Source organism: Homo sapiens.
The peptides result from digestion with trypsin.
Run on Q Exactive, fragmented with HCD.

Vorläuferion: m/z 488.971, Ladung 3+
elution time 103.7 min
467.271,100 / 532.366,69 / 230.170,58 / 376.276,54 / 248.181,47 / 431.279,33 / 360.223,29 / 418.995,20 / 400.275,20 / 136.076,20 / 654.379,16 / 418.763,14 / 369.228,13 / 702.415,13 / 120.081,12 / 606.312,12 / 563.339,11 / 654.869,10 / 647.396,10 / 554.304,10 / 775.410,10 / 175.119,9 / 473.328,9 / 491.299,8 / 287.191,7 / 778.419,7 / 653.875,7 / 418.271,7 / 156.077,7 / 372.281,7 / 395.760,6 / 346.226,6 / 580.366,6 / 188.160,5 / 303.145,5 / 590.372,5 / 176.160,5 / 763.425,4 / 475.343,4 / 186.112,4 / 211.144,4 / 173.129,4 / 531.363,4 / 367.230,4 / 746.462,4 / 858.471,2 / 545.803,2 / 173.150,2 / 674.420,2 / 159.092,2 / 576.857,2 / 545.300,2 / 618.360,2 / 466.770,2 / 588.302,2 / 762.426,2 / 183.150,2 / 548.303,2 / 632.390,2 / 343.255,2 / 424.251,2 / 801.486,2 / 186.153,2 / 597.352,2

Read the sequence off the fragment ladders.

The 3+ precursor ion, m/z 488.971, has neutral mass 1463.891 Da.

y series, C-terminal end first, starting from the mass of water plus a proton (19.018):
y1 376.276: +357.258 = K(+229.16)
y2 475.343: +99.067 = V
y3 532.366: +57.023 = G
y4 647.396: +115.030 = possibly D
y5 746.462: +99.066 = V
Mass difference, last y ion to MH+: 718.44 = a gap that this step does not resolve

Here is the b series, read from the N-terminus and starting from a proton (1.007):
b1 287.191: +286.184 = G with the terminal +229.16
b2 400.275: +113.084 = L/I
b3 563.339: +163.064 = Y

From b 563.339, y 746.462 and the neutral mass: 156.10 = R

Result: [+229.1629]-GLYRV(115.030 Da)GVK[+229.1629], incomplete where a mass is shown. Each L may be isoleucine.

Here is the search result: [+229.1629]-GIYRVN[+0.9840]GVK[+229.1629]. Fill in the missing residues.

Gap 115.030 -> N[+0.9840] (115.027)
Its calculated mass is 1463.887 Da, and the precursor gives 1463.891.

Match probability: 0.99
Peak annotations: b6++ (467.271), y3+ (532.366), whole tag (230.170), y1+ (376.276), b4++ (360.223), b2+ (400.275), imm. Y (136.076), b4-NH3+ (702.415), b3+ (563.339), y4+ (647.396), b1+ (287.191), a2+ (372.281), y2+ (475.343), y5+ (746.462), b5-NH3+ (801.486)